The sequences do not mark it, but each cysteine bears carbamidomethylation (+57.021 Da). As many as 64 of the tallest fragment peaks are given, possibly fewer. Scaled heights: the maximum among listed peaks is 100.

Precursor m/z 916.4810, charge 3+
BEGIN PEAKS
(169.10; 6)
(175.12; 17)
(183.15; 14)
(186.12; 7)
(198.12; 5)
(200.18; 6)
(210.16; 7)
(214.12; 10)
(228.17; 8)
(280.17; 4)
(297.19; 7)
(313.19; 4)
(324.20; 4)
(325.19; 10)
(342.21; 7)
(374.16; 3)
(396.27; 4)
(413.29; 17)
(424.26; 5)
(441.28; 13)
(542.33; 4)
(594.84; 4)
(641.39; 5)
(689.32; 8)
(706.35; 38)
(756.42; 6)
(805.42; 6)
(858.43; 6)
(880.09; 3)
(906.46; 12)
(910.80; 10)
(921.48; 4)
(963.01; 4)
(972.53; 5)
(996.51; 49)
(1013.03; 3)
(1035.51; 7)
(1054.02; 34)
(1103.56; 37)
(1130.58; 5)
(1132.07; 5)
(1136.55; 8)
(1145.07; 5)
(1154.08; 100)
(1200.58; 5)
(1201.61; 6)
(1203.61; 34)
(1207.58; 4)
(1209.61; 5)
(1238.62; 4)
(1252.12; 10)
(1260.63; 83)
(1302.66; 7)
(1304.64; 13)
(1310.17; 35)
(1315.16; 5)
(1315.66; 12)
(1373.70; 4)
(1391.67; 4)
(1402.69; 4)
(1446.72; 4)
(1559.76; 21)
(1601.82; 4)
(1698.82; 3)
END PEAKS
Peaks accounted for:
m/z 175.12: y1 +R
m/z 706.35: y6
m/z 805.42: y7 +V
m/z 906.46: y8 +T
m/z 1035.51: y9 +E
m/z 1136.55: y10 +T
m/z 1207.58: y11 +A
m/z 1304.64: y12 +P
m/z 1391.67: y13 +S
m/z 1559.76: y15 +PA
m/z 858.43: y16 2+ +R
m/z 996.51: y18 2+ +YI
m/z 1054.02: y19 2+ +D
m/z 1103.56: y20 2+ +V
m/z 1154.08: y21 2+ +T
m/z 1203.61: y22 2+ +V
m/z 1260.63: y23 2+ +N
m/z 1310.17: y24 2+ +V
m/z 228.17: b2 +KV
m/z 342.21: b3 +N
m/z 441.28: b4 +V
m/z 542.33: b5 +T
m/z 641.39: b6 +V
m/z 756.42: b7 +D
m/z 594.84: b10 2+ +YIR
m/z 921.48: b17 2+
m/z 374.16: y3-NH3
m/z 689.32: y6-NH3
m/z 1698.82: y16-NH3
m/z 1145.07: y21-H2O 2+
m/z 1252.12: y23-NH3 2+
m/z 210.16: b2-H2O
m/z 324.20: b3-H2O
m/z 325.19: b3-NH3
m/z 424.26: b4-NH3
m/z 963.01: b18-H2O 2+
m/z 1013.03: b19-NH3 2+
m/z 200.18: a2
m/z 413.29: a4
m/z 910.80: precursor-NH3 3+
m/z 169.10: internal PA
m/z 186.12: internal VN-CO
m/z 214.12: internal VN
m/z 313.19: internal VNV
Peptide: KVNVTVDYIRPASPATETVPAFSER (firm)
Elemental formula: C122H195N33O39 | Cleavages seen: 18 of 24 | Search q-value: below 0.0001 | Taxon: Homo sapiens | Measured neutral mass: 2746.421 Da | Order taken from the database: Y8-I9, P11-A12, P20-E24

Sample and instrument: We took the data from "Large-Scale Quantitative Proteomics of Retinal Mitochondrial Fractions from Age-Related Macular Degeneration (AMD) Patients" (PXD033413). Taxonomy: Homo sapiens. Proteins were digested with trypsin. For these measurements the instrument was Orbitrap Fusion Lumos.